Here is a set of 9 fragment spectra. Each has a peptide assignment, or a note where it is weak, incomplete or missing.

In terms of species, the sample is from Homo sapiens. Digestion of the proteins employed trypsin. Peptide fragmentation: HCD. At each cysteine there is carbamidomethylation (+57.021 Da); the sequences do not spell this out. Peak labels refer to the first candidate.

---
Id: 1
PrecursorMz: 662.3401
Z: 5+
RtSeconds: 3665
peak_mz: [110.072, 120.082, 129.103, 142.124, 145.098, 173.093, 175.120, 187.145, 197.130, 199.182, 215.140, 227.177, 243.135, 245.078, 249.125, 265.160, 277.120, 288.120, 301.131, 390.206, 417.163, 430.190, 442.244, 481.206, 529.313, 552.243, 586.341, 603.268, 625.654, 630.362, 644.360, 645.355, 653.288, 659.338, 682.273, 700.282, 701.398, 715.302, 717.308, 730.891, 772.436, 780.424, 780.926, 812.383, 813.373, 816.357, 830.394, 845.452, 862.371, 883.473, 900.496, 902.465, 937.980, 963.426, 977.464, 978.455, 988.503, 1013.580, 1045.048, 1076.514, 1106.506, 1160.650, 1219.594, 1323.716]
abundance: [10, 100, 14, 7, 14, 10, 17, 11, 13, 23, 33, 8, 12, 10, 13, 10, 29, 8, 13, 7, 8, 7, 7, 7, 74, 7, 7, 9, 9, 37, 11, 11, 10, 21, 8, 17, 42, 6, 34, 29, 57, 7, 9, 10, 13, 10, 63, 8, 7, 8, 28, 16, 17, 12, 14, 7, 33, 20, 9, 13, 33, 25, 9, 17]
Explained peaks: 175.120 [y1 +R], 529.313 [y4 +PKE], 265.160 [y4++], 630.362 [y5 +T], 701.398 [y6 +A], 772.436 [y7 +A], 900.496 [y8 +Q], 1013.580 [y9 +L], 1160.650 [y10 +F], 1323.716 [y11 +Y], 730.891 [y12++ +H], 780.424 [y13++ +V], 902.465 [y15++ +DE], 937.980 [y16++ +A], 625.654 [y16+++], 988.503 [y17++ +T], 659.338 [y17+++], 1045.048 [y18++ +I], 173.093 [b3++ +KSE], 603.268 [b5 +EE], 717.308 [b6 +N], 830.394 [b7 +L], 977.464 [b8 +F], 1106.506 [b9 +E], 1219.594 [b10 +I], 883.473 [y8-NH3], 700.282 [b6-NH3], 812.383 [b7-H2O], 813.373 [b7-NH3], 187.145 [int IT-CO], 197.130 [int IT-H2O], 199.182 [int II-CO], 215.140 [int IT], 227.177 [int II], 243.135 [int EI], 245.078 [int DE], 249.125 [int FE-CO], 277.120 [int FE], 288.120 [int TAD], 301.131 [int HY], 390.206 [int LFE], 417.163 [int TADE], 481.206 [int DEVH], 110.072 [imm H], 120.082 [imm F], 780.926 [y13++ 13C]
First choice: KSEEENLFEIITADEVHYFLQAATPKER
Match probability: 99%
Monoisotopic mass: 3306.6408 Da; Precursor mass error: +7.0 ppm

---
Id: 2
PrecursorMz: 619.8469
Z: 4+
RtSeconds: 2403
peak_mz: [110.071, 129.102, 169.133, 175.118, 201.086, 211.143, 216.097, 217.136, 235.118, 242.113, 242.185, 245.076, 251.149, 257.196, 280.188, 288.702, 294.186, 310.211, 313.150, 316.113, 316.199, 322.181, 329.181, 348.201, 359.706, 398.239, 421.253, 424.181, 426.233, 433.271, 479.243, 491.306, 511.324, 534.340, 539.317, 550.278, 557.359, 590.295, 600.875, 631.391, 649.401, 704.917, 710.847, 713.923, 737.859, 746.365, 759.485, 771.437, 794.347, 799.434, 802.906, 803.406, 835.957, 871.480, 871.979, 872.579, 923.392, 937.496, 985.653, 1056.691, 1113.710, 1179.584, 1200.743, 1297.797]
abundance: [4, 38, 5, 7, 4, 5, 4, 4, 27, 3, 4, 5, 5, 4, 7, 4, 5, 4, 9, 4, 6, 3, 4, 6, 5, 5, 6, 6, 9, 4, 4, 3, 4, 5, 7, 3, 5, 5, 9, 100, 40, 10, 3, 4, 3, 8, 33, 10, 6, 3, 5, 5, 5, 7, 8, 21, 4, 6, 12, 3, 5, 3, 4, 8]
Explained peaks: 175.118 [y1 +R], 421.253 [y3 +VF], 534.340 [y4 +L], 631.391 [y5 +P], 316.199 [y5++], 759.485 [y6 +K], 985.653 [y8 +LL], 1056.691 [y9 +A], 1113.710 [y10 +G], 557.359 [y10++], 1200.743 [y11 +S], 600.875 [y11++], 1297.797 [y12 +P], 649.401 [y12++], 433.271 [y12+++], 713.923 [y13++ +E], 771.437 [y14++ +D], 835.957 [y15++ +E], 871.480 [y16++ +A], 257.196 [b2 +KK], 129.102 [b2++], 491.306 [b4 +PH], 1179.584 [b10], 590.295 [b10++], 710.847 [b13++ +PSG], 746.365 [b14++ +A], 802.906 [b15++ +L], 704.917 [y13-H2O++], 294.186 [b5-NH3++], 359.706 [b6-NH3++], 737.859 [b14-NH3++], 201.086 [int AE], 211.143 [int PL], 216.097 [int SGA], 235.118 [int PH], 242.113 [int PSG], 242.185 [int LK], 245.076 [int ED], 251.149 [int HL], 310.211 [int PLV], 313.150 [int PSGA], 316.113 [int AED], 329.181 [int SGAL], 348.201 [int PHL], 426.233 [int PSGAL], 479.243 [int PHLM], 539.317 [int PSGALL], 550.278 [int PHLMA], 110.071 [imm H], 803.406 [b15++ 13C], 871.979 [y16++ 13C]
First choice: KKPHLMAEDEPSGALLKPLVFR
Match probability: 99%
Monoisotopic mass: 2475.3672 Da; Precursor mass error: -3.5 ppm

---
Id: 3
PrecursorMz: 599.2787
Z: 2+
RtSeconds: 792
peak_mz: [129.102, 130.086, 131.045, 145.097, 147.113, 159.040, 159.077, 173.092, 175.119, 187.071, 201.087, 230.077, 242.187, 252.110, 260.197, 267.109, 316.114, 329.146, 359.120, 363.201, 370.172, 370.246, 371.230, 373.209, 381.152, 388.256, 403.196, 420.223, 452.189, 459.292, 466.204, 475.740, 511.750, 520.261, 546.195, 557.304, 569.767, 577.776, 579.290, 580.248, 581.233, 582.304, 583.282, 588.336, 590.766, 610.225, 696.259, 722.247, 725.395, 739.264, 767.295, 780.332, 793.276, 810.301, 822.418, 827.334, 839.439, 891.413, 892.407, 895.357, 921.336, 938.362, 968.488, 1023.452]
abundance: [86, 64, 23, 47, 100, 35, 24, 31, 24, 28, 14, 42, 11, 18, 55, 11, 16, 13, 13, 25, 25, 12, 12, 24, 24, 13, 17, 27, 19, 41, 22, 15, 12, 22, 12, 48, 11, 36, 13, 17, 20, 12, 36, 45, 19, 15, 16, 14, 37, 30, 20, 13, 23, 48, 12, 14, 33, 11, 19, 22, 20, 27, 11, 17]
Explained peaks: 147.113 [y1 +K], 260.197 [y2 +L], 388.256 [y3 +Q], 459.292 [y4 +A], 588.336 [y5 +E], 725.395 [y6 +H], 363.201 [y6++], 839.439 [y7 +N], 420.223 [y7++], 968.488 [y8 +E], 520.261 [y9++ +A], 159.040 [b1 +(carb)-D], 230.077 [b2 +A], 359.120 [b3 +E], 610.225 [b5 +NH], 739.264 [b6 +E], 810.301 [b7 +A], 938.362 [b8 +Q], 129.102 [y1-H2O], 130.086 [y1-NH3], 242.187 [y2-H2O], 370.246 [y3-H2O], 371.230 [y3-NH3], 822.418 [y7-NH3], 475.740 [y8-H2O++], 511.750 [y9-NH3++], 793.276 [b7-NH3], 921.336 [b8-NH3], 131.045 [a1], 590.766 [precursor-NH3++], 173.092 [int AE-CO], 201.087 [int AE], 252.110 [int NH], 267.109 [int HE], 329.146 [int EAQ], 381.152 [int ENH], 452.189 [int AENH], 466.204 [int HEAQ]
First choice: (carb)-DAENHEAQLK
Match probability: 99%
Monoisotopic mass: 1196.5422 Da; Precursor mass error: +0.6 ppm

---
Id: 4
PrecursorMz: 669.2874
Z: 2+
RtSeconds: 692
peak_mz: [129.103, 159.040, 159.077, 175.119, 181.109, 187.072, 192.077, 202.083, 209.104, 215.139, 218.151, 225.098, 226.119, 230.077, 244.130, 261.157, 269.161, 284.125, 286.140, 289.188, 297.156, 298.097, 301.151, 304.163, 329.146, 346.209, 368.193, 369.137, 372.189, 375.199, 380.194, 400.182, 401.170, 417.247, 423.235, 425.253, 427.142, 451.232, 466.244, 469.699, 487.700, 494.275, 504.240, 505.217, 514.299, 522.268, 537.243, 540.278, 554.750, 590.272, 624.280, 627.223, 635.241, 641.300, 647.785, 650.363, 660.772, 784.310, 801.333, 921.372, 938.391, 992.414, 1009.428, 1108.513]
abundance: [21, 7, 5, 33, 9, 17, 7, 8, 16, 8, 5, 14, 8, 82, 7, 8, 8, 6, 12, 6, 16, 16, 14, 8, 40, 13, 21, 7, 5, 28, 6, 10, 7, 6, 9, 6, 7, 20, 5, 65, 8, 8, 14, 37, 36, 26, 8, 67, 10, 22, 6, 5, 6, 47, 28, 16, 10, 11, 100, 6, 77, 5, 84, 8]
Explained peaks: 175.119 [y1 +R], 304.163 [y2 +E], 375.199 [y3 +A], 504.240 [y4 +E], 641.300 [y5 +H], 801.333 [y6 +C], 401.170 [y6++], 938.391 [y7 +H], 469.699 [y7++], 1009.428 [y8 +A], 505.217 [y8++], 554.750 [y9++ +V], 590.272 [y10++ +A], 159.040 [b1 +(carb)-D], 230.077 [b2 +A], 329.146 [b3 +V], 400.182 [b4 +A], 537.243 [b5 +H], 624.280 [y5-NH3], 784.310 [y6-NH3], 921.372 [y7-NH3], 202.083 [a2], 301.151 [a3], 372.189 [a4], 660.772 [precursor-NH3++], 181.109 [int AH-CO], 209.104 [int AH], 298.097 [int HC], 369.137 [int AHC], 427.142 [int CHE]
First choice: (carb)-DAVAHCHEAER
Match probability: 99%
Monoisotopic mass: 1336.5578 Da; Precursor mass error: +1.8 ppm

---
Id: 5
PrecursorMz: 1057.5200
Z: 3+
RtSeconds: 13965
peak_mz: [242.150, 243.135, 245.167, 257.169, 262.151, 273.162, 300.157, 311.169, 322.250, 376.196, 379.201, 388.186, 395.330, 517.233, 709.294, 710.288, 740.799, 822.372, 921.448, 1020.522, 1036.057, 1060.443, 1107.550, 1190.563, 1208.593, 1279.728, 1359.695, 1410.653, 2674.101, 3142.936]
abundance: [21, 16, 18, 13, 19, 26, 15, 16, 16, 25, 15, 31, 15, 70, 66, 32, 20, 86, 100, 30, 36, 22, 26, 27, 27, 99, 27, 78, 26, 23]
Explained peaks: 262.151 [y2 +SR], 376.196 [y3 +N], 709.294 [y6 +SMD], 822.372 [y7 +L], 921.448 [y8 +V], 1020.522 [y9 +V], 1107.550 [y10 +S], 1208.593 [y11 +T], 1410.653 [y13 +SD], 242.150 [b2 +QL], 1190.563 [b9], 388.186 [b3-NH3], 517.233 [b4-NH3], 243.135 [int EI]
First choice: QLYEEEIRELQSQISDTSVVLSMDNSR as its M+1 isotope
Match probability: 90%
Monoisotopic mass: 3168.5245 Da

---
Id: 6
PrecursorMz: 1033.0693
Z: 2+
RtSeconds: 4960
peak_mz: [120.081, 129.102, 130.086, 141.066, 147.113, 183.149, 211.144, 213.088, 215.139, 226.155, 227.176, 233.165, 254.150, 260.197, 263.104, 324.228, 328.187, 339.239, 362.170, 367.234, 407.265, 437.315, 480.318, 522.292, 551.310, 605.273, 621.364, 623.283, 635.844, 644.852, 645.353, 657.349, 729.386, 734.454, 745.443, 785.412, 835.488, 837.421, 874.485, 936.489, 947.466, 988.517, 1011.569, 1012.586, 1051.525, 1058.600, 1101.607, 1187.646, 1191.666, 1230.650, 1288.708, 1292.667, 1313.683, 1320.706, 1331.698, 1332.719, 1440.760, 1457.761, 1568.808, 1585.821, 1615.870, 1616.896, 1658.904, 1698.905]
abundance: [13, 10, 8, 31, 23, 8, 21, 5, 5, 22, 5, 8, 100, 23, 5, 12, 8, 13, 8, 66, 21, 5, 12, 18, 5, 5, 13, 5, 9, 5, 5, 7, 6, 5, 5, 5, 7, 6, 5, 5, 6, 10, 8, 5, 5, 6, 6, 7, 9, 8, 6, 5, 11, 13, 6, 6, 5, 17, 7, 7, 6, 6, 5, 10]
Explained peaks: 147.113 [y1 +K], 260.197 [y2 +I], 407.265 [y3 +F], 522.292 [y4 +D], 621.364 [y5 +V], 835.488 [y7 +TI], 1191.666 [y10 +NLE], 1320.706 [y11 +E], 1457.761 [y12 +H], 729.386 [y12++], 1585.821 [y13 +Q], 1698.905 [y14 +L], 141.066 [b1 +(carb)-P], 254.150 [b2 +L], 367.234 [b3 +I], 480.318 [b4 +L], 745.443 [b6 +QH], 874.485 [b7 +E], 988.517 [b8 +N], 1101.607 [b9 +L], 551.310 [b9++], 1230.650 [b10 +E], 1331.698 [b11 +T], 129.102 [y1-H2O], 130.086 [y1-NH3], 1568.808 [y13-NH3], 1313.683 [b11-H2O], 657.349 [b11-H2O++], 226.155 [a2], 339.239 [a3], 215.139 [int TI], 227.176 [int LI], 263.104 [int DF], 328.187 [int IVD], 362.170 [int VDF], 120.081 [imm F]
First choice: (carb)-PLILQHENLETIVDFIK
Match probability: 99%
Monoisotopic mass: 2064.1255 Da; Precursor mass error: -0.7 ppm

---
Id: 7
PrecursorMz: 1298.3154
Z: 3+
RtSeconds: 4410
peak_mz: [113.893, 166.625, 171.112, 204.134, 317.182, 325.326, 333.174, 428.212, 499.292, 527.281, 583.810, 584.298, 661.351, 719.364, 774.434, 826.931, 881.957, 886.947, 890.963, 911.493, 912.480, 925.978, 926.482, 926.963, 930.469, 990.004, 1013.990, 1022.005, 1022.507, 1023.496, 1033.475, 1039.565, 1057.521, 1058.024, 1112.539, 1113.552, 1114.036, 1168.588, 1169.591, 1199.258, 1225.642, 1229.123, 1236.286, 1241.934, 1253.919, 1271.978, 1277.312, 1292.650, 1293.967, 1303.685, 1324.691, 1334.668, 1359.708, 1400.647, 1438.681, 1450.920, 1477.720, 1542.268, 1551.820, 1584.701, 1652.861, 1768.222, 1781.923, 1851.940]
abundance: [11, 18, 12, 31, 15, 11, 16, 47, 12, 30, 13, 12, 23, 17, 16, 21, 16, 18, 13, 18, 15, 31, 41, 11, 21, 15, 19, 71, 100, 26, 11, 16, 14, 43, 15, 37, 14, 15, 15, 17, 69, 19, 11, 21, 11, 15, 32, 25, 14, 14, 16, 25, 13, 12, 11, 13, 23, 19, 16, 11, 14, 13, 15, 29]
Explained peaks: 204.134 [y2 +GK], 333.174 [y3 +E], 661.351 [y6 +NTL], 774.434 [y7 +L], 911.493 [y8 +H], 1168.588 [y10 +EQ], 1022.005 [y18++], 1057.521 [y19++ +A], 1334.668 [y24++], 171.112 [b2 +VA], 428.212 [b4 +EQ], 527.281 [b5 +V], 584.298 [b6 +G], 1225.642 [b12], 719.364 [b14++ +PD], 925.978 [b18++], 990.004 [y18-CH4SO++], 1292.650 [precursor-NH3+++], 926.482 [b18++ 13C], 1022.507 [y18++ 13C], 1169.591 [y10 13C]
First choice: VAEQVGIDKGDIPDLTQAPSSLM(ox)ETLEQHLNTLEGK
Match probability: 90%
Monoisotopic mass: 3891.9412 Da; Precursor mass error: -4.3 ppm

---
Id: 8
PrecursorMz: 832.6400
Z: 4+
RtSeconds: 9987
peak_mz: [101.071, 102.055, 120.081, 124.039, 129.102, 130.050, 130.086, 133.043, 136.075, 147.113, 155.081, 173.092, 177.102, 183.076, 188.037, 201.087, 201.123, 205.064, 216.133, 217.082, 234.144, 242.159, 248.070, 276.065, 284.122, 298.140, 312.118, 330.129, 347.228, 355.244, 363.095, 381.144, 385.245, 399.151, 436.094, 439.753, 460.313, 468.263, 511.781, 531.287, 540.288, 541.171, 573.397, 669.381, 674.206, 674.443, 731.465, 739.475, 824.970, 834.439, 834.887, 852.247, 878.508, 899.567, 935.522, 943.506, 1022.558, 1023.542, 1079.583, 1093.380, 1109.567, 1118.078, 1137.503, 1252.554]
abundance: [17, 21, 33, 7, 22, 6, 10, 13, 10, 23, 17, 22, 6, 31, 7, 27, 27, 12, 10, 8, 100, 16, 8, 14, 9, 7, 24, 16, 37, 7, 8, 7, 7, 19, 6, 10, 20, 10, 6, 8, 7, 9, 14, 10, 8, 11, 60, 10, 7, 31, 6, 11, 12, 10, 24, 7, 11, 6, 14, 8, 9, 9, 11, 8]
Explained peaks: 147.113 [y1 +K], 234.144 [y2 +S], 347.228 [y3 +L], 460.313 [y4 +L], 573.397 [y5 +L], 674.443 [y6 +T], 731.465 [y7 +G], 878.508 [y8 +M(ox)], 439.753 [y8++], 935.522 [y9 +G], 468.263 [y9++], 1022.558 [y10 +S], 511.781 [y10++], 1079.583 [y11 +G], 540.288 [y11++], 1118.078 [y23++], 201.087 [b2 +EA], 330.129 [b3 +E], 852.247 [b7], 129.102 [y1-H2O], 130.086 [y1-NH3], 216.133 [y2-H2O], 531.287 [y11-H2O++], 1109.567 [y23-NH3++], 183.076 [b2-H2O], 312.118 [b3-H2O], 399.151 [b4-H2O], 674.206 [b6-H2O], 102.055 [a1], 173.092 [a2], 201.123 [int SL], 205.064 [int GM(ox)], 217.082 [int ES], 248.070 [int SC], 276.065 [int CD], 363.095 [int SCD], 385.245 [int GTLL], 436.094 [int CDC], 101.071 [imm Q], 120.081 [imm F], 133.043 [imm C(cam)]
First choice: EAESCDCLQGFQLTHSLGGGTGSGM(ox)GTLLLSK
Match probability: 45%
Alternative assignments: EAESCDCLQGFQLTHSLGGGTGSGM(ox)GTLLISK (45%)

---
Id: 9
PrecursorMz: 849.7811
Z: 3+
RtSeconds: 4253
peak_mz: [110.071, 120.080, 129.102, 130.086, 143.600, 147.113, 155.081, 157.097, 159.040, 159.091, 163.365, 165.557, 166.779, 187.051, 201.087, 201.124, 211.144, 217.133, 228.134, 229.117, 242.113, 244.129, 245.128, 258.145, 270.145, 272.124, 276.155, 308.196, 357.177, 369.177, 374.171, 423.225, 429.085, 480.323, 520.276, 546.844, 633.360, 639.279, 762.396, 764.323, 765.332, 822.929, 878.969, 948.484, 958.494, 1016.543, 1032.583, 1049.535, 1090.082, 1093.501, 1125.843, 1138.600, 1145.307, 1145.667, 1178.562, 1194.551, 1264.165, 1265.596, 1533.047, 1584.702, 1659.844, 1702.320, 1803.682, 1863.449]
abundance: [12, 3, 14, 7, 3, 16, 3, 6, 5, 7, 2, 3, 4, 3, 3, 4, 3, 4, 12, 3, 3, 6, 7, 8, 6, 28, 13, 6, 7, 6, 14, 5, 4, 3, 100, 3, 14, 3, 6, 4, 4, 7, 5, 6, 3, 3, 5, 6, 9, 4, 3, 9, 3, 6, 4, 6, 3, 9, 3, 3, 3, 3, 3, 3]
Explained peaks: 147.113 [y1 +K], 276.155 [y2 +E], 423.225 [y3 +F], 520.276 [y4 +P], 633.360 [y5 +I], 762.396 [y6 +E], 948.484 [y7 +W], 1049.535 [y8 +T], 1178.562 [y9 +E], 1265.596 [y10 +S], 1090.082 [y18++], 1138.600 [y19++ +P], 159.040 [b1 +(carb)-D], 272.124 [b2 +I], 369.177 [b3 +P], 1032.583 [b9], 1145.667 [b10 +L], 129.102 [y1-H2O], 130.086 [y1-NH3], 258.145 [y2-H2O], 244.129 [a2], 201.124 [int SL], 211.144 [int IP], 217.133 [int PF-CO], 245.128 [int PF], 308.196 [int IPP], 374.171 [int PFE], 110.071 [imm H], 120.080 [imm F], 159.091 [imm W]
First choice: (carb)-DIPPILRPSLHSETWEIPFEK
Match probability: 99%
Monoisotopic mass: 2546.3169 Da; Precursor mass error: +1.8 ppm